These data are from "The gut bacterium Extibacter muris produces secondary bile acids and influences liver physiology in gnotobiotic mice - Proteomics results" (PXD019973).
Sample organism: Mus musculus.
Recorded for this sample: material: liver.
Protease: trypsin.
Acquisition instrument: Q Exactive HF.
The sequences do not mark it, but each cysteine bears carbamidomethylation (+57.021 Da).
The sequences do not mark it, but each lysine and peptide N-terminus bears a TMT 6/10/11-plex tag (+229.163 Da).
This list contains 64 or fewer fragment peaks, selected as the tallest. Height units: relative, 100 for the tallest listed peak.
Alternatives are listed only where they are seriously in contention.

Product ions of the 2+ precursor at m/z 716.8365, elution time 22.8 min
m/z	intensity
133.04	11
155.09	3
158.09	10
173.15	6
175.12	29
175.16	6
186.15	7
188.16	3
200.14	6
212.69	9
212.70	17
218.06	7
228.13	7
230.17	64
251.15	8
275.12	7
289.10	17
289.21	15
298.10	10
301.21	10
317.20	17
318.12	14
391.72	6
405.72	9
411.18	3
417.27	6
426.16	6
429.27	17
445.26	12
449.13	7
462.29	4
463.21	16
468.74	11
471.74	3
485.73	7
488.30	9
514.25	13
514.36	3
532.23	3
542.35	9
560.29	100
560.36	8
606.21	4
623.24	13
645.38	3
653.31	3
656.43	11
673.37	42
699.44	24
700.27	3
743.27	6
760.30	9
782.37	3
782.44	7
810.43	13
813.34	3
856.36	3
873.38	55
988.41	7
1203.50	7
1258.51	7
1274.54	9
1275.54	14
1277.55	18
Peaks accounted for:
133.04 → Imm-C(cam)
158.09 → y1-NH3
175.12 → y1
218.06 → internal CG
230.17 → whole tag
251.15 → internal LH
289.10 → internal CGA
289.21 → a1
298.10 → internal HC
317.20 → b1
318.12 → y2-NH3
405.72 → b5^2
411.18 → internal LHC
417.27 → a2
426.16 → internal HCGA
445.26 → b2
449.13 → internal CGAC
463.21 → y4
485.73 → b6^2
514.25 → b7^2
560.29 → b3
606.21 → y5-NH3
623.24 → y5
645.38 → a4
673.37 → b4
743.27 → y6-NH3
760.30 → y6
782.44 → a5
810.43 → b5
856.36 → y7-NH3
873.38 → y7
988.41 → y8
Ranked matches:
1. SQDLHCGACR (firm, 99%)
Elemental formula: C53[13C]4H94N19[15N]O19S2
Calculated monoisotopic mass: 1431.6550 Da
Precursor mass error: +2.4 ppm
Explained intensity: 68%
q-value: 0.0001
Order not shown by the fragments: A8-C9